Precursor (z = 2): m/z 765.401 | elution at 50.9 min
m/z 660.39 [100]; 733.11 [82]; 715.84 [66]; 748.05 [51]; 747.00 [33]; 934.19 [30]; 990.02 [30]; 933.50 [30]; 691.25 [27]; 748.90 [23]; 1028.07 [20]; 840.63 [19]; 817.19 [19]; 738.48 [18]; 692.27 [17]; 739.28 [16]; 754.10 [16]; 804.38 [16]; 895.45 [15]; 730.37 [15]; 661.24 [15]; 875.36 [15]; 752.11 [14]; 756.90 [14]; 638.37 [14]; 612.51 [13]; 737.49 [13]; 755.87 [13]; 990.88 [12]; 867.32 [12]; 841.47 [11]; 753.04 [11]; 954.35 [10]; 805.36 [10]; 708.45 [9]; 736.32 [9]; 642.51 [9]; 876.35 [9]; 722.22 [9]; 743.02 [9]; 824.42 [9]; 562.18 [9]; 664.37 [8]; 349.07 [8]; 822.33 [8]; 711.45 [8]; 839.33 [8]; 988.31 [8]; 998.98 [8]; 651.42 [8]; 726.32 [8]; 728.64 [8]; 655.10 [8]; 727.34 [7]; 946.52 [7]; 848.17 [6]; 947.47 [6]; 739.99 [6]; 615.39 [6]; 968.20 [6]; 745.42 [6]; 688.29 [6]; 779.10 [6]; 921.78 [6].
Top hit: LDQLNAAIENVSSR
Probability: 90%
Calculated mass: 1528.7845 Da; Matched intensity: 15%; Backbone bonds with an ion: 7 of 13; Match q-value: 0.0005; Residues whose order the peaks leave open: L1-D2, Q3-N5, N10-V11, S12-R14
Annotated peaks: 349.07 [y3]; 562.18 [y5]; 638.37 [b6-NH3]; 651.42 [y12^2]; 655.10 [b6]; 691.25 [y6]; 726.32 [b7]; 804.38 [y7]; 805.36 [y7+i]; 822.33 [b8-NH3]; 839.33 [b8]; 875.36 [y8]; 876.35 [y8+i]; 946.52 [y9]

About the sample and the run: The protease here was trypsin. Peptides were fragmented with CID. Low-resolution MS/MS; allow 0.5 m/z on fragment masses.